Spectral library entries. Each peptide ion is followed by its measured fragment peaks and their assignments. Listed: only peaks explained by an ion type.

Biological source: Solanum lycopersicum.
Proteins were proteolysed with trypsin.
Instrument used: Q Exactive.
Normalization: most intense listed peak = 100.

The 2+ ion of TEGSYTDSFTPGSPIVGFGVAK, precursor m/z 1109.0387
120.081|5 "F immonium"
129.102|5 "y_1-H2O"
136.076|13 "Y immonium"
203.103|5 "a_2"
218.150|5 "y_2"
231.098|5 "b_2"
288.119|3 "b_3"
357.142|7 "b_4-H2O"
374.240|6 "y_4"
375.156|5 "b_4"
520.206|12 "b_5-H2O"
578.329|34 "y_6"
621.256|4 "b_6-H2O"
677.401|13 "y_7"
887.537|29 "y_9"
974.559|5 "y_10"
1031.596|7 "y_11"
1128.642|100 "y_12"
1229.693|30 "y_13"
1463.789|11 "y_15"
1578.821|6 "y_16"
1679.865|13 "y_17"
Est. probability: 99%